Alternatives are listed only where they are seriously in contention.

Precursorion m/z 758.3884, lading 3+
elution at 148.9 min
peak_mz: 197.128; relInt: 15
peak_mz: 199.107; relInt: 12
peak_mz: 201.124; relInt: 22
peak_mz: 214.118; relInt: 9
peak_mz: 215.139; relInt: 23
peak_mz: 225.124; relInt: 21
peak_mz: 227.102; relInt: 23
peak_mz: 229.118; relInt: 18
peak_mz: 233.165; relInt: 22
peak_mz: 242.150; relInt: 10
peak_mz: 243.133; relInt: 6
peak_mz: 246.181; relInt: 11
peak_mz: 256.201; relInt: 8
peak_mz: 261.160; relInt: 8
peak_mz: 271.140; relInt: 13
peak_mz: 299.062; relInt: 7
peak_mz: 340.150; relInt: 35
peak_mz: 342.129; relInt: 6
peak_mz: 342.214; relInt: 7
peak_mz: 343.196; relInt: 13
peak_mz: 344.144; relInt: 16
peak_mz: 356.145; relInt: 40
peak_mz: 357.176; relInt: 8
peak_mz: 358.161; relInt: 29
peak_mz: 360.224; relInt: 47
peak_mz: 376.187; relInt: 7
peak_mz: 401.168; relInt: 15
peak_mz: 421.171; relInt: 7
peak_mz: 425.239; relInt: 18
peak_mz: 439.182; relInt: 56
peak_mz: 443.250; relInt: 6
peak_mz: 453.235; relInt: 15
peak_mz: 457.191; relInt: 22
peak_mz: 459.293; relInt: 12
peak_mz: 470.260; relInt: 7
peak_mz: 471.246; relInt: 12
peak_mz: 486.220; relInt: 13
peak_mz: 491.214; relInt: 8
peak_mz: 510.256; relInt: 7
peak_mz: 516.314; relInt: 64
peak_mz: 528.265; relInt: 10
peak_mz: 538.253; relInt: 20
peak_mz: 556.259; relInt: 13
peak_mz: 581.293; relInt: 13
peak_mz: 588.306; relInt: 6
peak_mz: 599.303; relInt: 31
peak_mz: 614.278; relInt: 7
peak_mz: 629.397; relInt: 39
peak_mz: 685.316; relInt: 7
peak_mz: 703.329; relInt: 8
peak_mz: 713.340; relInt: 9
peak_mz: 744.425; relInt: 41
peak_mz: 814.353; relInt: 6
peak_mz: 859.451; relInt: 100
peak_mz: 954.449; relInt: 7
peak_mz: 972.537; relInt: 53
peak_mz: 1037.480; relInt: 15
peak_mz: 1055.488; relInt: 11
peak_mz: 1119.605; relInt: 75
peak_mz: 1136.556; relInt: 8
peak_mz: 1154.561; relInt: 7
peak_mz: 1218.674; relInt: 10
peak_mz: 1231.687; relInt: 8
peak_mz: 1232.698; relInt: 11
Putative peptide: ELDLQPEETVFLDDLGVNVK
Probability correct: 99%
Explained intensity: 82%
Bond coverage: 15 of 19
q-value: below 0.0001
Neutral mass: 2272.143 Da
Fragment matches:
- 246.181: y2 +VK
- 360.224: y3 +N
- 459.293: y4 +V
- 516.314: y5 +G
- 629.397: y6 +L
- 744.425: y7 +D
- 859.451: y8 +D
- 972.537: y9 +L
- 1119.605: y10 +F
- 1218.674: y11 +V
- 243.133: b2 +EL
- 358.161: b3 +D
- 471.246: b4 +L
- 599.303: b5 +Q
- 954.449: b8 +PEE
- 1055.488: b9 +T
- 1154.561: b10 +V
- 342.214: y3-H2O
- 343.196: y3-NH3
- 225.124: b2-H2O
- 340.150: b3-H2O
- 453.235: b4-H2O
- 581.293: b5-H2O
- 1037.480: b9-H2O
- 1136.556: b10-H2O
- 215.139: a2
- 443.250: a4
- 199.107: PE-CO internal
- 201.124: TV internal
- 214.118: VN internal
- 227.102: PE internal
- 229.118: LD internal
- 233.165: FL-CO internal
- 242.150: LQ internal
- 261.160: FL internal
- 271.140: GVN internal
- 344.144: LDD internal
- 356.145: PEE internal
- 357.176: DLQ internal
- 376.187: FLD internal
- 401.168: DDLG internal
- 457.191: PEET internal
- 470.260: LDLQ internal
- 491.214: FLDD internal
- 556.259: PEETV internal
- 703.329: PEETVF internal

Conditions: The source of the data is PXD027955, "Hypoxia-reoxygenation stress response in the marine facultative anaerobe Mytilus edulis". The analysed material came from Mytilus edulis. Experimental condition: material: digestive gland mitochondria; extract: phosphoprotein enrichment; treatment: normoxic control. Protease used: trypsin. Tandem mass spectra were obtained on Q Exactive.